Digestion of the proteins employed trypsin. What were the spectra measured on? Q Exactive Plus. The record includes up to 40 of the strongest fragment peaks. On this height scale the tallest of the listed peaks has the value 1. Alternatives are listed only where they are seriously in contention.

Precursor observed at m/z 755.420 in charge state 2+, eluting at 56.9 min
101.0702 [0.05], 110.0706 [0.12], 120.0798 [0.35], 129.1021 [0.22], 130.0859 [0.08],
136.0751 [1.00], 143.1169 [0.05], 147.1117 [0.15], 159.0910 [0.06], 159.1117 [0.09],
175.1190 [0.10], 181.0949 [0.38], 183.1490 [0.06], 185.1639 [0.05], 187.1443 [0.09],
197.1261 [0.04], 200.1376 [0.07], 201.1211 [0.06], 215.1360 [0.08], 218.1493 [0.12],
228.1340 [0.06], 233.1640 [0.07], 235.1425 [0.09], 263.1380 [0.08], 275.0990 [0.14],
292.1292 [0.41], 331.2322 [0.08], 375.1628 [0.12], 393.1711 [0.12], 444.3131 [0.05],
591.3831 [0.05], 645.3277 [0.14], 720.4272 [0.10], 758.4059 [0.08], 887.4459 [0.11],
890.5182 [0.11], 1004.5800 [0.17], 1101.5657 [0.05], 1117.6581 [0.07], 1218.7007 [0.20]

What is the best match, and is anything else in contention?
YQTLNGIEFLLAK
Reliability: 99%

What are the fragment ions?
[(101.0702, "immonium Q"), (120.0798, "immonium F"), (129.1021, "y1-H2O"), (130.0859, "y1-NH3"), (136.0751, "immonium Y"), (147.1117, "y1"), (187.1443, "TL-CO internal"), (197.1261, "TL-H2O internal"), (200.1376, "y2-H2O"), (201.1211, "y2-NH3"), (215.1360, "TL internal"), (218.1493, "y2"), (228.1340, "LN internal"), (275.0990, "b2-NH3"), (292.1292, "b2"), (331.2322, "y3"), (375.1628, "b3-H2O"), (393.1711, "b3"), (444.3131, "y4"), (591.3831, "y5"), (720.4272, "y6"), (890.5182, "y8"), (1004.5800, "y9"), (1117.6581, "y10"), (1218.7007, "y11")]